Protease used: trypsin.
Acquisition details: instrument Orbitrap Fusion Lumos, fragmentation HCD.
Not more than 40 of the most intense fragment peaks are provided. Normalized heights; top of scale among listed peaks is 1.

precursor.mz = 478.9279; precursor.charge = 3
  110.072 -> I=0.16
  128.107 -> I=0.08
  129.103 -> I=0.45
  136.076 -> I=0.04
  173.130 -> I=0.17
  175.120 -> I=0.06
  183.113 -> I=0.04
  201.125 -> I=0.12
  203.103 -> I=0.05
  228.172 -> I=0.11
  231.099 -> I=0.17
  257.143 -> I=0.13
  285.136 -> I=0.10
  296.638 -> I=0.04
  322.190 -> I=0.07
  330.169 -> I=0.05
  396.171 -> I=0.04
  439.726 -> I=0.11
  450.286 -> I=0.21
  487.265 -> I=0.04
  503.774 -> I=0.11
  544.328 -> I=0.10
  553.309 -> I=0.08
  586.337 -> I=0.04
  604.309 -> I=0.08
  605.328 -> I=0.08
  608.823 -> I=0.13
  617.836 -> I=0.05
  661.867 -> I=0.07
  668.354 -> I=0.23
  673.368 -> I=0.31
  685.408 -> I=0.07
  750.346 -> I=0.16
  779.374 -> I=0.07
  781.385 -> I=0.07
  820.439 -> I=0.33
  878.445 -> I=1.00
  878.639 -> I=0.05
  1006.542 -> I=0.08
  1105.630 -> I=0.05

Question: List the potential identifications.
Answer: VTEVKPSEDFRK
Confidence in the match: 99%
Alternatives: nothing close

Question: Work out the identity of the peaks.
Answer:
* 129.103 = y1-H2O
* 173.130 = a2
* 183.113 = b2-H2O
* 201.125 = b2
* 203.103 = int(TE-CO)
* 228.172 = int(VK)
* 231.099 = int(TE)
* 330.169 = b3
* 439.726 = y7²⁺
* 450.286 = y3
* 503.774 = y8²⁺
* 553.309 = y9²⁺
* 608.823 = y10-H2O²⁺
* 617.836 = y10²⁺
* 668.354 = y11²⁺
* 781.385 = y6
* 878.445 = y7
* 1006.542 = y8

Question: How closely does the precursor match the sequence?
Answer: Error in ppm: +7.3 (calculated m/z 478.9244).

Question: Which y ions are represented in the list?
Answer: y3, y6, y7, y8, y9, y10 and y11.

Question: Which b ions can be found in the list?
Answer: b2 and b3.

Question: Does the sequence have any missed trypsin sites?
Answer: 1 left uncut: after R11.